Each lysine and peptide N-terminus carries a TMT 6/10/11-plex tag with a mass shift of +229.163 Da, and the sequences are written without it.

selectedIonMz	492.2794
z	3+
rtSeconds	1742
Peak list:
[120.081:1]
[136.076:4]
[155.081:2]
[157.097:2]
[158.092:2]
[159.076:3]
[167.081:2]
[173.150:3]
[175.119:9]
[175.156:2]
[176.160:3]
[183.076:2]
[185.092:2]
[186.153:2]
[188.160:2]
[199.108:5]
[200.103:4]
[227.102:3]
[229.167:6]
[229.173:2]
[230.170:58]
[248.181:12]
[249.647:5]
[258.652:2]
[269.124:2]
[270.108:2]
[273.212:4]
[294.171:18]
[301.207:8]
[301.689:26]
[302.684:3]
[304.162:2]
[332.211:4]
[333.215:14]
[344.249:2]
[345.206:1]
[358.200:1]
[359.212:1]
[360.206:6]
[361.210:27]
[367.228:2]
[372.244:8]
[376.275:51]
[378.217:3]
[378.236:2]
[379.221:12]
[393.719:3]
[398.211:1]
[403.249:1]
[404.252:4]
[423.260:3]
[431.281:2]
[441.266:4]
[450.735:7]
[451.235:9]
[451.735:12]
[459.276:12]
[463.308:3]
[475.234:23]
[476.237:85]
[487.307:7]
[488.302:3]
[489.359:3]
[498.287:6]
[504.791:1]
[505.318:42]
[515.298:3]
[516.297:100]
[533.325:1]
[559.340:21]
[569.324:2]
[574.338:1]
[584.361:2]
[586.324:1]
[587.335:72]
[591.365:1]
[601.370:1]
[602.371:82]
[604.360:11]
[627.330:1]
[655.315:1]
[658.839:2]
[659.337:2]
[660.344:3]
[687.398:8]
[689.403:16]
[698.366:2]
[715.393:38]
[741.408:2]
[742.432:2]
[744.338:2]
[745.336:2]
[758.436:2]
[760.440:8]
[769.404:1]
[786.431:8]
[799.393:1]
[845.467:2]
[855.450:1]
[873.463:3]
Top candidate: AASGAQASPEK
Confidence: 99%
Mods: only the fixed ones | Elemental formula: C57[13C]8H109N15[15N]2O21 | Calculated mass: 1473.8193 Da | Share of listed intensity explained: 64% | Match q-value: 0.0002 | From protein: Stretchin-Mlck, isoform U (Strn-Mlck, A0A0B4KG35) | Observed mass: 1473.816 Da | Order taken from the database: none
Peaks accounted for:
516.297 → b4
602.371 → y3
587.335 → b5
230.170 → intact tag
376.275 → y1
505.318 → y2
715.393 → b6
301.689 → y3²⁺
559.340 → a5
689.403 → y4
459.276 → b3
687.398 → a6
760.440 → y5
786.431 → b7
372.244 → b2
301.207 → b1
487.307 → y2-H2O
498.287 → b4-H2O
199.108 → internal PE-CO
441.266 → b3-H2O
273.212 → a1
200.103 → internal AQ
873.463 → b8
488.302 → a4
227.102 → internal PE
159.076 → internal AS
344.249 → a2
157.097 → internal SP-CO
845.467 → a8
758.436 → a7
698.366 → b6-NH3
742.432 → y5-H2O
167.081 → internal SP-H2O
431.281 → a3
584.361 → y3-H2O
569.324 → b5-H2O
185.092 → internal SP
345.206 → y4²⁺
855.450 → b8-H2O
769.404 → b7-NH3

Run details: Biological source: Drosophila melanogaster. Experimental condition: run type: fraction series; strain: w1118; material: thorax (skeletal muscle), male; mixed conditions: age 1 week and 8 weeks; fraction: 9. Peptides were produced with trypsin as the protease. MS instrument: Orbitrap Fusion | fragmentation: HCD.